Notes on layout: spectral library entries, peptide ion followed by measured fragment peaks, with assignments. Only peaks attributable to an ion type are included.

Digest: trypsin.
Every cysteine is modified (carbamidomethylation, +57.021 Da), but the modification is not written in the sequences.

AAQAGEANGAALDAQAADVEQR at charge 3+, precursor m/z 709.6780
86.098 32 immonium L/I
159.080 23 internal-GE-CO
175.114 42 y1
187.070 37 internal-GE
258.110 61 internal-EQ
271.140 33 b3
286.154 33 y2-NH3
300.155 37 internal-ALD
303.180 86 y2
357.181 28 internal-VEQ
531.295 88 y4
646.309 28 y5
717.356 100 y6
770.370 28 b9
788.393 73 y7
823.374 23 b10-H2O
895.375 14 b11-NH3
899.438 42 y8-NH3
912.444 9 b11
916.466 33 y8
987.502 14 y9
1025.534 9 b12
1085.529 11 y10-NH3
1102.526 37 y10
1140.546 9 b13
1198.561 9 y11-NH3
1215.609 13 y11
Certainty: near certain

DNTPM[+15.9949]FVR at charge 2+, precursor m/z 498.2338
88.041 7 a1
175.115 17 y1
202.081 5 a2
212.064 6 b2-H2O
213.053 11 b2-NH3
230.079 21 b2
274.188 7 y2
404.232 7 y3-NH3
421.259 13 y3
504.287 28 y4-CH4SO
568.281 4 y4
601.349 100 y5-CH4SO
665.344 27 y5
702.392 10 y6-CH4SO
766.399 2 y6
Certainty: near certain

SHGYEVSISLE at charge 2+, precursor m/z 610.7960
148.057 39 y1
225.094 100 b2
282.120 43 b3
417.190 35 a4
445.183 43 b4
487.200 26 internal-HGYE
574.220 64 b5
655.286 13 b6-H2O
673.301 78 b6
732.323 13 a7
742.326 65 b7-H2O
760.340 26 b7
855.432 22 b8-H2O
873.399 9 b8
942.435 26 b9-H2O
960.474 9 b9
Certainty: near certain